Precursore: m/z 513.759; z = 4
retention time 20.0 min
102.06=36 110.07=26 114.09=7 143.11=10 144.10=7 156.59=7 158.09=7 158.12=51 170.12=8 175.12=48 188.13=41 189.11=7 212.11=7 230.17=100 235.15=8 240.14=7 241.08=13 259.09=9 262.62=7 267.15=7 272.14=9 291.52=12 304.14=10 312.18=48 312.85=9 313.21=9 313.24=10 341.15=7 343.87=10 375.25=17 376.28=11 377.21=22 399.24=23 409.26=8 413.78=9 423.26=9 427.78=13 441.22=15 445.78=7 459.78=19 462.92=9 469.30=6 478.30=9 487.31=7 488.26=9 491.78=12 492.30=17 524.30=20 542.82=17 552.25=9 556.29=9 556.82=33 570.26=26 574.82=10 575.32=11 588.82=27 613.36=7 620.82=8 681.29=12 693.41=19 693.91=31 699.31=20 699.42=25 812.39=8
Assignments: 175.12: y1; 312.18: y2; 156.59: y2 2+; 441.22: y3; 570.26: y4; 699.31: y5; 812.39: y6; 377.21: b1; 491.78: b4 2+; 556.29: b5 2+; 620.82: b6 2+; 158.09: y1-NH3; 212.11: y3-H2O 2+; 552.25: y4-H2O; 681.29: y5-H2O; 341.15: y5-H2O 2+; 102.06: immonium E; 110.07: immonium H; 230.17: cleaved tag
Putative peptide: [TMT6plex]-M[Oxidation]M[Oxidation]TK[TMT6plex]EELEEEHR
Estimated confidence: confident
Other possibilities: none found
PTMs: a TMT 6/10/11-plex tag on the N-terminus, oxidation on M1, oxidation on M2 and a TMT 6/10/11-plex tag on K4; Elemental formula: C79[13C]8H144N20[15N]2O30S2; Source protein: Matrix-remodeling-associated protein 7 (Mxra7, Q9CZH7); Measured neutral mass: 2051.007 Da

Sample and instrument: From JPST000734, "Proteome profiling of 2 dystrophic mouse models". Sample species: Mus musculus. The sample: strain: C57BL/6 background; material: tibialis anterior muscle; health: mixed: healthy and Duchenne muscular dystrophy models; multiplexed genotypes: wild type, mdx, mdx52 (3 mice each); fraction: IEF fraction 65. The protease here was trypsin. Measured on Q Exactive (HCD).